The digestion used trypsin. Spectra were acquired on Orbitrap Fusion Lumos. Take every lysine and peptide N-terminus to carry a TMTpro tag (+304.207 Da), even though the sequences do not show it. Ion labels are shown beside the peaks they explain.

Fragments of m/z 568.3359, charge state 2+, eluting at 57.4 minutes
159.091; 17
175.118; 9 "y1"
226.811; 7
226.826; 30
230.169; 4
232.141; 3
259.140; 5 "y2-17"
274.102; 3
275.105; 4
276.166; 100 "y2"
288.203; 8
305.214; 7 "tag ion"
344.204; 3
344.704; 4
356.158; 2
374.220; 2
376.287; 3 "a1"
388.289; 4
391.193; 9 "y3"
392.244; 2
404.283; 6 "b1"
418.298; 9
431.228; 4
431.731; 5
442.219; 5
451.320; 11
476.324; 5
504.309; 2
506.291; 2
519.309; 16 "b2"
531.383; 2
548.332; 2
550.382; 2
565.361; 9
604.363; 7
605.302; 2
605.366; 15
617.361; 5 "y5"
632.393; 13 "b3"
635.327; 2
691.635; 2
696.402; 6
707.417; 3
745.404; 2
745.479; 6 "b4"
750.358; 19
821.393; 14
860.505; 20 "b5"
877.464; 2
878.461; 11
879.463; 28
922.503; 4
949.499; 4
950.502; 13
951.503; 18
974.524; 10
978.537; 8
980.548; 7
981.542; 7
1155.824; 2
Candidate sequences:
1. VDLIN(deam)TR - 99%
Monoisotopic mass: 1134.6569 Da
Precursor mass error: +0.3 ppm
Share of listed intensity explained: 37%
Backbone bonds with an ion: 6 of 6
Measured neutral mass: 1134.657 Da
Order not fixed by the main ion series: none